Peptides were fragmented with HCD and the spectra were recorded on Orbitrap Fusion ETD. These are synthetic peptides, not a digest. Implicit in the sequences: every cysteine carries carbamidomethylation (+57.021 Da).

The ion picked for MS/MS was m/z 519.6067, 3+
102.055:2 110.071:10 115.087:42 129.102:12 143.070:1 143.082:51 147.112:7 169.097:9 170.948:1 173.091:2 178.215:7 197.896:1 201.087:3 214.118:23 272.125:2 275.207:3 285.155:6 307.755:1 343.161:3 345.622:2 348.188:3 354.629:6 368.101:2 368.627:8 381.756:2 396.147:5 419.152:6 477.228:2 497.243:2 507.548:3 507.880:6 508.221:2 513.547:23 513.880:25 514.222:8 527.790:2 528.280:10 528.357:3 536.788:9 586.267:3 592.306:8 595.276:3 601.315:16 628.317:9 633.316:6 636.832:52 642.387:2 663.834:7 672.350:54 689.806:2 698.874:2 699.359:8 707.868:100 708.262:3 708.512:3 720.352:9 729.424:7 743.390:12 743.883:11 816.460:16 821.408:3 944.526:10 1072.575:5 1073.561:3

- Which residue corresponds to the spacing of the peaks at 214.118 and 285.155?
  The separation is 71.037, consistent with alanine (A) at residue mass 71.037.

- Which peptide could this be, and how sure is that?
  AAAAAEQQSSNGPVKK, almost certain

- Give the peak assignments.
  707.868 y(14)++; 672.350 y(13)++; 636.832 y(12)++; 143.082 b(2)+; 115.087 a(2)+; 214.118 b(3)+; 816.460 y(8)+; 601.315 y(11)++; 129.102 y(1)-H2O+; 743.390 y(15)++; 743.883 y(15)++ M+1; 944.526 y(9)+; 528.280 y(10)-NH3++; 536.788 y(10)++; 628.317 y(12)-NH3++; 592.306 y(11)-H2O++; 699.359 y(14)-NH3++; 147.112 y(1)+; 663.834 y(13)-NH3++; 729.424 y(7)+; 285.155 b(4)+; 1072.575 y(10)+; 275.207 y(2)+; 1073.561 y(10)+ M+1; 528.357 y(5)+; 595.276 b(7)-H2O+; 201.087 internal AE; 343.161 internal AAAE; 698.874 y(14)-H2O++; 642.387 y(6)+; 527.790 y(10)-H2O++; 272.125 internal AAE; 173.091 internal AE-CO; 102.055 Imm-E

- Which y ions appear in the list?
  y1, y2, y5, y6, y7, y8, y9, y10, y11, y12, y13, y14 and y15.

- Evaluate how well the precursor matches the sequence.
  The mass error is +1.8 ppm, as the calculated m/z is 519.6058.

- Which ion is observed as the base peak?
  The annotation at m/z 707.868 is y(14)++, which stands for the last 14 residues (AAAEQQSSNGPVKK), charge 2+.